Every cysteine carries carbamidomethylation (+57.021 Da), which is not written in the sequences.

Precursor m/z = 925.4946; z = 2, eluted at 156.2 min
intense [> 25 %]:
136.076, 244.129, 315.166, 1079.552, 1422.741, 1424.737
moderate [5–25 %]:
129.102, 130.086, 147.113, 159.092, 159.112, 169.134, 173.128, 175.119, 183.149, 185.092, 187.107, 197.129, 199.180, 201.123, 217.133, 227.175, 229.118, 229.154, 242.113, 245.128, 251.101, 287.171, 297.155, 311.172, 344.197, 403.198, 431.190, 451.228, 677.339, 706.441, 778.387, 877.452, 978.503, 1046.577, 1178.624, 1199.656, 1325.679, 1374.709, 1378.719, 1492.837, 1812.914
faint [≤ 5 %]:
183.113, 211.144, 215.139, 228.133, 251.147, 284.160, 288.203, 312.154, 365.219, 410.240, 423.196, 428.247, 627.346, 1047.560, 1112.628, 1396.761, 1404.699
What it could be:
#1 SVGAIPFVTTVTTQLCR, near certain
Mods: only the fixed ones
Molecular formula: C81H136N22O25S
Error: -1.1 ppm
Intensity explained: 55%
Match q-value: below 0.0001
Precursor neutral mass: 1848.975 Da
Ion assignments: a2 159.112, VT-CO internal 173.128, y1 175.119, VT-H2O internal 183.113, IP-CO internal 183.149, b2 187.107, VT internal 201.123, IP internal 211.144, PF-CO internal 217.133, VGA internal 228.133, b3 244.129, PF internal 245.128, a4 287.171, b4-H2O 297.155, b4 315.166, PFV internal 344.197, b5-H2O 410.240, b5 428.247, y5 677.339, y6 778.387, y7 877.452, y8 978.503, y9 1079.552, y10 1178.624, y11 1325.679, y12 1422.741

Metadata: The sample under study is from Schistosoma mansoni. Sample details: material: male posterior third (back end); time: adult, 45 days after mouse infection; sex: male. Proteins were proteolysed with trypsin.